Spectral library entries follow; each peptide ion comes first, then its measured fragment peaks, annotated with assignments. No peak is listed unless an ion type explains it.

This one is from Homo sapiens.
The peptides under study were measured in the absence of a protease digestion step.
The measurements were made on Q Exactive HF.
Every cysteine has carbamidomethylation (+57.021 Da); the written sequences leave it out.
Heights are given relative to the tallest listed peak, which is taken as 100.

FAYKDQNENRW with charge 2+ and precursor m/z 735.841
120.081	8 <imm(F)>
136.076	14 <imm(Y)>
191.118	5 <a2+>
219.113	6 <b2+>
475.242	5 <y3+>
625.299	3 <b5+>
726.837	2 <parent-H2O++>
727.335	6 <parent-NH3++>
846.384	9 <y6+>
961.413	36 <y7+>
1072.475	3 <y8-NH3+>
1089.505	26 <y8+>
1252.572	31 <y9+>
1323.610	8 <y10+>
1470.674	100 <parent+>
Posterior probability: 0.99